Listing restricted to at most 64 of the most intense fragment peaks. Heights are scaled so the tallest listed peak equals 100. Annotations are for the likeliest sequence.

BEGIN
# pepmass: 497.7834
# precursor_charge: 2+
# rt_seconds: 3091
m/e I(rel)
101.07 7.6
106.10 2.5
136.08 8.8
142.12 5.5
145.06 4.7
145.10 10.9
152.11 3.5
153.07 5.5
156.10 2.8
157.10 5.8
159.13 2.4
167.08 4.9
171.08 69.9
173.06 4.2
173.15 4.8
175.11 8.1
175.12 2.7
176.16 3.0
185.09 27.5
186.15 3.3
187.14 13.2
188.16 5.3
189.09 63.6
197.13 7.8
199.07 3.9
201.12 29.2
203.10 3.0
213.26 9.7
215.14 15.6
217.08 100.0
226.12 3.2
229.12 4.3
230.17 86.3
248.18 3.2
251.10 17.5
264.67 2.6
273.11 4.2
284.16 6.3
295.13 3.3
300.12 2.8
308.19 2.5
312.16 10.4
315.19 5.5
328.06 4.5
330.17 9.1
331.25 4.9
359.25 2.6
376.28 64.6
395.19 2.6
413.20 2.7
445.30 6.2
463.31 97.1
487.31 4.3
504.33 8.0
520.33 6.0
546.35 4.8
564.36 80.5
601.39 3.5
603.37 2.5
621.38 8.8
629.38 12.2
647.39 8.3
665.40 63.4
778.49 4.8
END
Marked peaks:
376.28: y1 +K(+229.16)
463.31: y2 +S
564.36: y3 +T
665.40: y4 +T
778.49: y5 +I
217.08: b2 +TD
330.17: b3 +I
359.25: y1-NH3
445.30: y2-H2O
546.35: y3-H2O
647.39: y4-H2O
199.07: b2-H2O
312.16: b3-H2O
413.20: b4-H2O
189.09: a2
175.11: internal TT-CO
185.09: internal TT-H2O
187.14: internal IT-CO
197.13: internal IT-H2O
201.12: internal DI-CO
203.10: internal TT
215.14: internal IT
229.12: internal DI
230.17: whole tag
Assignment: TDITTSK(+229.16) 99%
Modified residues: a TMT 6/10/11-plex tag on K7; Chemical formula: C39[13C]4H76N9[15N]O16; Theoretical neutral mass: 993.5545 Da; Intensity explained: 72%; Cleavages seen: 5 of 6; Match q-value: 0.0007; Measured neutral mass: 993.552 Da; Stretches of unproven order: T1-D2

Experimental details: In terms of species, the sample is from Drosophila melanogaster. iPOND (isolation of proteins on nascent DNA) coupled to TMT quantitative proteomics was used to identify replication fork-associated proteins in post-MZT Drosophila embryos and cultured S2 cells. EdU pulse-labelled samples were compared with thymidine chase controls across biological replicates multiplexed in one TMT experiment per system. Sample conditions: material: whole embryos; time: 3-5 h after egg laying (post-MZT); extract: iPOND streptavidin pull-down of EdU-labelled nascent chromatin; multiplexed conditions: EdU pulse and thymidine chase replicates. The protease used was trypsin. Fragmentation by HCD.